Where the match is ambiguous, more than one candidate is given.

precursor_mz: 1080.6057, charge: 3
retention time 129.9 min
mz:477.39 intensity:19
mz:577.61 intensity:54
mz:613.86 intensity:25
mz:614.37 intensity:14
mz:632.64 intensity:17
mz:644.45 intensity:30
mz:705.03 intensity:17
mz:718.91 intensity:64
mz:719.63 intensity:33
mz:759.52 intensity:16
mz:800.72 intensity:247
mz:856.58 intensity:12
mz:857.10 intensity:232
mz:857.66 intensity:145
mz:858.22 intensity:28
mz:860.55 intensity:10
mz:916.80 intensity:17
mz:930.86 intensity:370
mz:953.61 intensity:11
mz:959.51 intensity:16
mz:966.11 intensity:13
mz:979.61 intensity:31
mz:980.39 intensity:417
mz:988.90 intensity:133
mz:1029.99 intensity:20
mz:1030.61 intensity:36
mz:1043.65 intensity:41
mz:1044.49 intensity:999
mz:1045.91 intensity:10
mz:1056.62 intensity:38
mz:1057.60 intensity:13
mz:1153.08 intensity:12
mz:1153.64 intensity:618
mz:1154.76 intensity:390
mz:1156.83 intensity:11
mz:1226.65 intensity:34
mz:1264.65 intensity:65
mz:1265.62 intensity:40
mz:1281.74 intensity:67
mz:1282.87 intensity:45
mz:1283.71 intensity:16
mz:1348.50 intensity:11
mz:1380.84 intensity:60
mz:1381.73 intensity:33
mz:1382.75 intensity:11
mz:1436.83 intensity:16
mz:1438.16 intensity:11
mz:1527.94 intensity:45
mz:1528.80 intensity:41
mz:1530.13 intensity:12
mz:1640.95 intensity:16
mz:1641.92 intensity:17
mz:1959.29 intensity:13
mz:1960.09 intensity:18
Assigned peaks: 577.61 (y10^2), 613.86 (b5^2), 644.45 (y5), 718.91 (b7^2), 800.72 (b8^2), 857.10 (b9^2), 930.86 (b10^2), 953.61 (b3), 959.51 (y8), 980.39 (b11^2), 1044.49 (b12^2), 1056.62 (y9), 1057.60 (y9 M+1), 1153.64 (y10), 1154.76 (y10 M+1), 1226.65 (b5), 1264.65 (y11-NH3), 1265.62 (y11-NH3 M+1), 1281.74 (y11), 1282.87 (y11 M+1), 1380.84 (y12), 1381.73 (y12 M+1), 1527.94 (y13), 1528.80 (y13 M+1), 1640.95 (y14), 1641.92 (y14 M+1)
Matches:
- (+304.21)-K(+304.21)TDLC(+57.02)PIYIFVQPPSLDVLEQR (99%)
Modified residues: a TMTpro tag on the N-terminus, a TMTpro tag on K1 and carbamidomethylation on C5 | Elemental formula: C136[13C]14H241N31[15N]4O41S | Monoisotopic mass: 3238.7921 Da | Matched intensity: 84% | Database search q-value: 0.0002 | Source protein: Guanylate kinase (Guk1, Q64520) | Organism: Mus musculus | Observed mass: 3238.795 Da | Residues whose order the peaks leave open: K1-D3, L4-C5, P6-I7, S15-D17, V18-R22

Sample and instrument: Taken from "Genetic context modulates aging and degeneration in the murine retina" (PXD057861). Source species: Mus musculus. Peptides were produced with trypsin as the protease. Measured on Orbitrap Eclipse (CID). The fragment scans are low resolution (about ±0.5 m/z).